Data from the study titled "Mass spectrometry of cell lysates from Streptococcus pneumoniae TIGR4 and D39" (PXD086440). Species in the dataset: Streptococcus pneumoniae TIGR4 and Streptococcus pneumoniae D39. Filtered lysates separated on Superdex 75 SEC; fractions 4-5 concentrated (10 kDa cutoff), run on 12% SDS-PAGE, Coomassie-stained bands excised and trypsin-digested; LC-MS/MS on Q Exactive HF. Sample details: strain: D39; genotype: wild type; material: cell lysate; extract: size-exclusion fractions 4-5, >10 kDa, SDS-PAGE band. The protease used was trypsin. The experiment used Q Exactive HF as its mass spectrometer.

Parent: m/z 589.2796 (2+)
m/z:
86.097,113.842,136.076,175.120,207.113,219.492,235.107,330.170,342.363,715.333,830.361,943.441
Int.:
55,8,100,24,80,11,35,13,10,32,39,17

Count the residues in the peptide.
It contains 9 residues.

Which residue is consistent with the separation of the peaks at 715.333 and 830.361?
They sit 115.028 apart, and that matches aspartate (D) (residue mass 115.027).

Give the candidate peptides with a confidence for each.
1. AYIDTYFER | firm, 99%

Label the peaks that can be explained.
immonium Y at 136.076; a2 at 207.113; immonium L/I at 86.097; y6 at 830.361; b2 at 235.107; y5 at 715.333; y1 at 175.120; y7 at 943.441

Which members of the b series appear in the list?
b2.

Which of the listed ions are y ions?
y1, y5, y6 and y7.

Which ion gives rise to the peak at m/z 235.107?
m/z 235.107 is assigned as b2, that is, the first 2 residues (AY), charge 1+.